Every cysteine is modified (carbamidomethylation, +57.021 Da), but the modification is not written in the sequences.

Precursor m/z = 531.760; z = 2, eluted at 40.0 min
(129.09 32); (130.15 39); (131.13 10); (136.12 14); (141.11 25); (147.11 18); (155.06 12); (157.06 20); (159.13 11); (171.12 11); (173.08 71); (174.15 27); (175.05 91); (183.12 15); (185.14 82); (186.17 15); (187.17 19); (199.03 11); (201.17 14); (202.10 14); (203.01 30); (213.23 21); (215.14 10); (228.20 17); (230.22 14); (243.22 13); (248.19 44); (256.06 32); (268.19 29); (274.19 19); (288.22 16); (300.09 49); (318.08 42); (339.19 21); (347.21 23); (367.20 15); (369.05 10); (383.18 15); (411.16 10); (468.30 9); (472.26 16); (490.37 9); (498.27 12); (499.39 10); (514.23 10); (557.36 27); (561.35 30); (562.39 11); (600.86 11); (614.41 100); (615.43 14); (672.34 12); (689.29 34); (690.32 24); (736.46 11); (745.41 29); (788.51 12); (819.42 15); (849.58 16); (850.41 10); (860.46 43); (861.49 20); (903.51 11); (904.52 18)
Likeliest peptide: DSDMGPLVTK
Assignment confidence: confident, 99%
PTMs: none
Formula: C44H75N11O17S
Matched peaks:
mz,ion
147.11,y1
248.19,y2
347.21,y3
557.36,y5
614.41,y6
745.41,y7
860.46,y8
203.01,b2
318.08,b3
129.09,y1-H2O
185.14,b2-H2O
300.09,b3-H2O
175.05,a2
615.43,y6 isotope
861.49,y8 isotope

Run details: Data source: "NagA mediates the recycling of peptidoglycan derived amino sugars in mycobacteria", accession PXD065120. The sample was prepared from Mycolicibacterium smegmatis. Experimental condition: material: whole cells; medium: Middlebrook 7H9; time: mid-exponential phase (OD600 0.8); genotype: wild type. The protease used was trypsin. Instrument used: Orbitrap Fusion. Fragment masses are of low resolution, good to about 0.5 m/z.